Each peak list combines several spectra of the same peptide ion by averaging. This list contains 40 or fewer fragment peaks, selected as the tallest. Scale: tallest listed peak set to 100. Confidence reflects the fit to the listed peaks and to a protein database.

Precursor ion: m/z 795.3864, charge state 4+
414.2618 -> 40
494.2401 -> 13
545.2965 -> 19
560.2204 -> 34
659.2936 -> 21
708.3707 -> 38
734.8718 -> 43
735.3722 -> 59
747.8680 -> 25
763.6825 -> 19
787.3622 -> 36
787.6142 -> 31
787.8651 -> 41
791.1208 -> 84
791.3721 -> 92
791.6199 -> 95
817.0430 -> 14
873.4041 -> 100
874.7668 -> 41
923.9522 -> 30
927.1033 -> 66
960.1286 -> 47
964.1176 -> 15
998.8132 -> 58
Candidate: WNVC[Carbamidomethyl]VIGSHDLYEHPHINDLAYMPAVK, strong, 90%
Formula: C144H212N38O40S2
Share of listed intensity explained: 67%
Cleavages seen: 9 of 26
Peak labels:
414.2618 -> 40 (y4)
494.2401 -> 13 (unknown)
545.2965 -> 19 (y5)
560.2204 -> 34 (b4)
659.2936 -> 21 (b5)
708.3707 -> 38 (y6)
734.8718 -> 43 (y13²⁺)
735.3722 -> 59 (y13²⁺ isotope)
747.8680 -> 25 (unknown)
763.6825 -> 19 (unknown)
787.3622 -> 36 (b13²⁺)
787.6142 -> 31 (unknown)
787.8651 -> 41 (b13²⁺ isotope)
791.1208 -> 84 (prec-NH3⁴⁺)
791.3721 -> 92 (prec-NH3⁴⁺ isotope)
791.6199 -> 95 (prec-NH3⁴⁺ 2nd isotope)
817.0430 -> 14 (unknown)
873.4041 -> 100 (unknown)
874.7668 -> 41 (unknown)
923.9522 -> 30 (unknown)
927.1033 -> 66 (y24³⁺)
960.1286 -> 47 (y25³⁺)
964.1176 -> 15 (unknown)
998.8132 -> 58 (unknown)

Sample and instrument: Material from Zea mays was analysed. Spectra were acquired by CID fragmentation.